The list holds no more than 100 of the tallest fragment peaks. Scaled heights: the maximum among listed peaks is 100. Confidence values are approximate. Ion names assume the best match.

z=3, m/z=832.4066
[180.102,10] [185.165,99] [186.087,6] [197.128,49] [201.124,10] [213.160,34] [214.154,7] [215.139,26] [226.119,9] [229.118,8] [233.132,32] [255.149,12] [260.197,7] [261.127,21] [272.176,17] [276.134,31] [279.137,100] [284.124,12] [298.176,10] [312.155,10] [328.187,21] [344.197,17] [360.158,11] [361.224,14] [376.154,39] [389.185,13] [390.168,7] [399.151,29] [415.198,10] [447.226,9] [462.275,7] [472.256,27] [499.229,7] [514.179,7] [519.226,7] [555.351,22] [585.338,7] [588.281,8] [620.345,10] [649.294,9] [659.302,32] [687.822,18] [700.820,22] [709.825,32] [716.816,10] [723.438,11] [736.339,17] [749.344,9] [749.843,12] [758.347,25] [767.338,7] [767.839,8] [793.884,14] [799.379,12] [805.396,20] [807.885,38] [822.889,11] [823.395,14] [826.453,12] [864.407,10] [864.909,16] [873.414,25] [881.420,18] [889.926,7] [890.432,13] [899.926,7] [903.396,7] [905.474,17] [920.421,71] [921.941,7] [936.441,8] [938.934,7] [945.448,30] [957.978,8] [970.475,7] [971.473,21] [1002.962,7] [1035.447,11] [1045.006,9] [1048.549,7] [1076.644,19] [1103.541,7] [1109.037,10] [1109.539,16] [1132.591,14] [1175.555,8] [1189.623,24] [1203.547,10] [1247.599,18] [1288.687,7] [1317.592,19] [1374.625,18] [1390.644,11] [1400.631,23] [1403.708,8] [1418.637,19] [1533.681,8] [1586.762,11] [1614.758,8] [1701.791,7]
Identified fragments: 279.137 = y2 +IM(ox), 799.379 = y20 3+, 213.160 = b2 +VI, 328.187 = b3 +D, 1247.599 = b11, 822.889 = b14 2+ +PWN, 873.414 = b15 2+ +T, 921.941 = b16 2+ +P, 971.473 = b17 2+ +V, 1045.006 = b18 2+ +F, 1109.037 = b19 2+ +Q, 215.139 = y2-CH4SO, 261.127 = y2-H2O, 389.185 = y3-H2O, 390.168 = y3-NH3, 864.407 = b15-H2O 2+, 864.909 = b15-NH3 2+, 185.165 = a2, 284.124 = internal-PGE, 298.176 = internal-TPV, 344.197 = internal-PVF, 399.151 = internal-DPGE, 472.256 = internal-PVFQ, 499.229 = internal-PWNT, 585.338 = internal-PVFQI, 649.294 = internal-PGEDLH, 823.395 = b14 2+ isotope, 1109.539 = b19 2+ isotope
Top hit: VIDPGEDLHRDPWNTPVFQIM(ox) (99%)
Modifications: oxidation on M21; Chemical formula: C112H167N29O34S; Backbone bonds with an ion: 10 of 20; Taxon: Chlorobaculum tepidum; Measured neutral mass: 2494.198 Da; Cleavage: one end was not made by the enzyme; Stretches of unproven order: P4-D11, P12-N14, I20-M21

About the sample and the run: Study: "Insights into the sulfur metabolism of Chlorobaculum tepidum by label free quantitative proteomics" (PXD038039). Origin (species): Chlorobaculum tepidum TLS. The sample: material: whole cell lysate; time: 20 hours post incubation. Digestion protease: trypsin. Fragmentation: HCD.